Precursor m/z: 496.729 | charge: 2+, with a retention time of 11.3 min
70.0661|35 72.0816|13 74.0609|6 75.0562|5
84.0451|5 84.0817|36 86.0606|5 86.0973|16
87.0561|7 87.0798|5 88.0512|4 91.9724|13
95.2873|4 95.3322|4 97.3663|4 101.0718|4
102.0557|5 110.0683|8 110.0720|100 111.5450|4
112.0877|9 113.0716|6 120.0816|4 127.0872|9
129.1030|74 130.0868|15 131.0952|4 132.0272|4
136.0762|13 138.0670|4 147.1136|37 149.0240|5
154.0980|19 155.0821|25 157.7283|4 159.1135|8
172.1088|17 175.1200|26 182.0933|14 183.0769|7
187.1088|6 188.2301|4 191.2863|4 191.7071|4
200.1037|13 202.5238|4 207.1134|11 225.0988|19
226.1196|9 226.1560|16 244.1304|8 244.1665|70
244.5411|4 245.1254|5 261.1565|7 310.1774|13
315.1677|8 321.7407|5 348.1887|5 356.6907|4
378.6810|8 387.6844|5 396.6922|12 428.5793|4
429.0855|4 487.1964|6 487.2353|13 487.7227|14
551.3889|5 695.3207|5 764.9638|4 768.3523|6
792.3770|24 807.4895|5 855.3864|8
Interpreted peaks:
* 147.1136 = y1 +K
* 261.1565 = y2 +N
* 348.1887 = y3 +S
* 768.3523 = y7
* 855.3864 = y8 +S
* 225.0988 = b2 +HS
* 487.1964 = b4 +FD
* 129.1030 = y1-H2O
* 130.0868 = y1-NH3
* 244.1304 = y2-NH3
* 487.7227 = p-H2O²⁺
* 84.0817 = immonium K-NH3
* 87.0561 = immonium N
* 110.0720 = immonium H
* 120.0816 = immonium F
Sequences that fit:
#1 HSFDSASNK 99%
Mods: none; Cleavages seen: 6 of 8; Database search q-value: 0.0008; From protein: N-acetyltransferase ESCO1 (ESCO1, Q5FWF5); Neutral mass: 991.443 Da

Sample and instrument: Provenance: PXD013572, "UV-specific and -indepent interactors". The sample material stems from Homo sapiens. The sample: strain: U2OS Flp-In/T-REx; material: cells, chromatin-enriched fraction; treatment: UV-C irradiation; dose: 20 J/m2; time: 1 h after UV; medium: DMEM with 10% fetal bovine serum. The protease used was trypsin. Fragmentation was carried out by HCD, with Q Exactive as the instrument.